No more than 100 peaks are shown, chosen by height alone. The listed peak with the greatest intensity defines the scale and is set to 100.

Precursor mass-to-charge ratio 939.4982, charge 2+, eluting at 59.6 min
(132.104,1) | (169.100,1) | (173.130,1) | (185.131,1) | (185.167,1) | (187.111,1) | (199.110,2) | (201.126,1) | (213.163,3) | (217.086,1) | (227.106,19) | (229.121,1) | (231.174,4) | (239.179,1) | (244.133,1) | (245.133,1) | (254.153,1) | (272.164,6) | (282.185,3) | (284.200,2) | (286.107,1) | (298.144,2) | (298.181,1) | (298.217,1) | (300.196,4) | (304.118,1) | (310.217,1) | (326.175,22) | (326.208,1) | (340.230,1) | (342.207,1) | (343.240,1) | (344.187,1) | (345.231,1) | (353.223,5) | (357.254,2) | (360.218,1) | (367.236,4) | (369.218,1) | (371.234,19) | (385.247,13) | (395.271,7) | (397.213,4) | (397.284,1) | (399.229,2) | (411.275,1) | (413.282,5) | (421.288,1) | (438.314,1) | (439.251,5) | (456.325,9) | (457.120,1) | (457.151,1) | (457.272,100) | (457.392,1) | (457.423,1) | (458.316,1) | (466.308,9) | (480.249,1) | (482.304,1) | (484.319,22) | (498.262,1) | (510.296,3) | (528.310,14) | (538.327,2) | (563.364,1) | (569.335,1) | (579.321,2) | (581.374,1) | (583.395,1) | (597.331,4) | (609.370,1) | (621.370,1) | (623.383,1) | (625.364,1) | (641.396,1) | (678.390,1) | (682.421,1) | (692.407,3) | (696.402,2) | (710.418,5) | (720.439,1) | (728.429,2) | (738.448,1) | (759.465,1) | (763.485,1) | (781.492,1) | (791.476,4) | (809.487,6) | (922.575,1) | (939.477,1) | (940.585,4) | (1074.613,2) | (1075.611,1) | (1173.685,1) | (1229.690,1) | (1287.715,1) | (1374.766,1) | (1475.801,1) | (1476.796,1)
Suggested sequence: SESVTSNVSEVAMVLAVR (prob. 0.60); or another sequence or form (prob. 0.40)
Peaks accounted for: [(217.086, "b2+"), (286.107, "b3-H2O+"), (304.118, "b3+"), (345.231, "y3+"), (458.316, "y4+"), (759.465, "y7+"), (1074.613, "y10+"), (1075.611, "y10+ iso1"), (1173.685, "y11+"), (1287.715, "y12+"), (1374.766, "y13+"), (1475.801, "y14+"), (1476.796, "y14+ iso1")]

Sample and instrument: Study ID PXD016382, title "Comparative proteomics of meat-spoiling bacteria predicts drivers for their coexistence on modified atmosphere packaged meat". Conditions of this sample: material: bacterial cells; medium: meat simulation medium; time: exponential growth phase. The digest was prepared with trypsin. Peptides were fragmented with HCD and the spectra were recorded on Q Exactive HF-X.